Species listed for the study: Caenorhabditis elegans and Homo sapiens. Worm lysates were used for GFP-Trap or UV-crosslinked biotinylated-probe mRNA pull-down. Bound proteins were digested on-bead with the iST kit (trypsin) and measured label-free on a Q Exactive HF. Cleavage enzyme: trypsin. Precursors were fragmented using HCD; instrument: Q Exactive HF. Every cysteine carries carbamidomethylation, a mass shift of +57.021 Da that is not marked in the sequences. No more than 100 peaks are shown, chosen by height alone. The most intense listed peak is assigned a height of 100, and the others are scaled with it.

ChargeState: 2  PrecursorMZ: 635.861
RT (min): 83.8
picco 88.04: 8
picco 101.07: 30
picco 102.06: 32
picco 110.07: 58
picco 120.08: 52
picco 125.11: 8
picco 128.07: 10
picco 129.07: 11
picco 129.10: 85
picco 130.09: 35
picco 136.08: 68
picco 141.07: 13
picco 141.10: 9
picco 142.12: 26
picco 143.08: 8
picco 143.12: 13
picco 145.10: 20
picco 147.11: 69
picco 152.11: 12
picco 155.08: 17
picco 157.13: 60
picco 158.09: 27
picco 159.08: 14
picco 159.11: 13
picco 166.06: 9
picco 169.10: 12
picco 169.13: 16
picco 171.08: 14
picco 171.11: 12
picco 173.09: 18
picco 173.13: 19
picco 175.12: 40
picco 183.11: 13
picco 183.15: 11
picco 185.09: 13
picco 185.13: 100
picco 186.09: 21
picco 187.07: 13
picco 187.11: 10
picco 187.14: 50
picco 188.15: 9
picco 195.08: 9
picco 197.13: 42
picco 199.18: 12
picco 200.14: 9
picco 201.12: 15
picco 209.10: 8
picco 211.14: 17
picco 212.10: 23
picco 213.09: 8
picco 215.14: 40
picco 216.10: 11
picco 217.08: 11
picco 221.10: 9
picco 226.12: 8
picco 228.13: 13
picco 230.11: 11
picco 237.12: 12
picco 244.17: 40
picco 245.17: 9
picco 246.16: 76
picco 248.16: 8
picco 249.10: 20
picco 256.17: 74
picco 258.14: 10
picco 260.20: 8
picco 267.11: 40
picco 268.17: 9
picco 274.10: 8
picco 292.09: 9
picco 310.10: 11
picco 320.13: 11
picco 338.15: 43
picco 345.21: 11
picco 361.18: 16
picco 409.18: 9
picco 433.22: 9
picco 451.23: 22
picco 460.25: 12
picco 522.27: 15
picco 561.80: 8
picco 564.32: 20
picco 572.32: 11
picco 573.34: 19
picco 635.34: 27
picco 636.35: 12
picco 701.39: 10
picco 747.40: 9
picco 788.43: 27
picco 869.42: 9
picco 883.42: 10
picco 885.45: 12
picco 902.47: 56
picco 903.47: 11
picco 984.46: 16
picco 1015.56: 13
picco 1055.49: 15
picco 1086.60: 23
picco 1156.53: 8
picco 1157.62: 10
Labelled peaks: [(175.12, "y1 +R"), (246.16, "y2 +A"), (361.18, "y3 +D"), (460.25, "y4 +V"), (573.34, "y5 +I"), (701.39, "y6 +Q"), (788.43, "y7 +S"), (902.47, "y8 +N"), (1015.56, "y9 +I"), (1086.60, "y10 +A"), (185.13, "b2 +IA"), (256.17, "b3 +A"), (158.09, "y1-NH3"), (885.45, "y8-NH3"), (157.13, "a2"), (88.04, "immonium D"), (101.07, "immonium Q"), (903.47, "y8 13C")]
Best match: IAAINSQIVDAR
Assignment confidence: almost certain
Share of listed intensity explained: 29%
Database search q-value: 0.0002
Observed mass: 1269.707 Da
Order not shown by the fragments: I1-A2